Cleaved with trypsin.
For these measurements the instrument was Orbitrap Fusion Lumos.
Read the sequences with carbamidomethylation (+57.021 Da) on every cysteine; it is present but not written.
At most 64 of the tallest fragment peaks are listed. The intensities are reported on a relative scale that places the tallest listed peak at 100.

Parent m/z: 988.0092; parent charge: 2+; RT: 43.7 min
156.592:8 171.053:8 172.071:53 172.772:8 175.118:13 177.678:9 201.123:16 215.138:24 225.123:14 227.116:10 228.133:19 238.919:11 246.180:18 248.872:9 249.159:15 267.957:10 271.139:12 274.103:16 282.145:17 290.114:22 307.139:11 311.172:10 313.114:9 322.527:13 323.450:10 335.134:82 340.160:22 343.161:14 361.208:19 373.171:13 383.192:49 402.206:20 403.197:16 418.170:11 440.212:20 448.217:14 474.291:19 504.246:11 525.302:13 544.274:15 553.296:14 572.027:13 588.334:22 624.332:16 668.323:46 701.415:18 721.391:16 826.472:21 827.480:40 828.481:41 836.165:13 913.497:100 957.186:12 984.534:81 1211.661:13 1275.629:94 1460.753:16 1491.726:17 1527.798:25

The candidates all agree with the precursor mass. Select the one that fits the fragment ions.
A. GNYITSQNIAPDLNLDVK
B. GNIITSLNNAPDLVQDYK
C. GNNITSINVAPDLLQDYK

Choice A, GNYITSQNIAPDLNLDVK. b and y ions that find a matching peak: 12 for A, 1 for B and 1 for C.

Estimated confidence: 0.99
Assignments: 172.071 is b2, 246.180 is y2, 307.139 is a3, 335.134 is b3, 343.161 is DLN internal, 361.208 is y3, 440.212 is PDLN internal, 448.217 is b4, 474.291 is y4, 553.296 is PDLNL internal, 588.334 is y5, 668.323 is PDLNLD internal, 701.415 is y6, 913.497 is y8, 984.534 is y9, 1211.661 is y11, 1527.798 is y14